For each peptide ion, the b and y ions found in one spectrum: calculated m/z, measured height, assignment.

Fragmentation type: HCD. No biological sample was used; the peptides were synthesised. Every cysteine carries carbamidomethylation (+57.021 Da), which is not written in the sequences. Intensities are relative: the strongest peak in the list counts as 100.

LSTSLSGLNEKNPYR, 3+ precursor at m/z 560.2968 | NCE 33
175.12=16 [y1]
201.12=39 [b2]
218.12=1 [y3^2+]
302.17=2 [b3]
338.18=3 [y2]
339.19=3 [y5^2+]
389.20=4 [b4]
403.71=1 [y6^2+]
435.24=44 [y3]
460.73=10 [y7^2+]
502.29=1 [b5]
517.27=8 [y8^2+]
545.79=32 [y9^2+]
549.28=37 [y4]
589.30=100 [y10^2+]
645.84=46 [y11^2+]
646.34=28 [b7]
671.35=1 [b13^2+]
677.37=22 [y5]
689.36=52 [y12^2+]
739.88=50 [y13^2+]
752.89=1 [b14^2+]
783.40=40 [y14^2+]
806.42=14 [y6]
920.46=28 [y7]
1033.54=6 [y8]
1090.56=18 [y9]
1177.60=27 [y10]
1290.68=4 [y11]
1377.71=2 [y12]

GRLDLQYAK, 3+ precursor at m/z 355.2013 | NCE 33
147.11=36 [y1]
214.13=15 [b2]
218.15=23 [y2]
221.62=1 [b4^2+]
327.21=8 [b3]
381.21=15 [y3]
442.24=100 [b4]
509.27=3 [y4]
555.32=11 [b5]
683.38=3 [b6]

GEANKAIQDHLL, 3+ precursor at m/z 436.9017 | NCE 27
132.10=11 [y1]
187.07=41 [b2]
245.19=7 [y2]
258.11=3 [b3]
286.15=1 [b6^2+]
313.17=1 [y5^2+]
372.15=1 [b4]
382.24=9 [y3]
469.28=15 [y8^2+]
497.27=14 [y4]
500.25=4 [b5]
526.30=20 [y9^2+]
532.76=2 [b10^2+]
561.82=100 [y10^2+]
571.28=18 [b6]
589.30=3 [b11^2+]
625.33=26 [y5]
626.34=8 [y11^2+]
684.37=3 [b7]
738.41=18 [y6]
809.45=25 [y7]
937.55=4 [y8]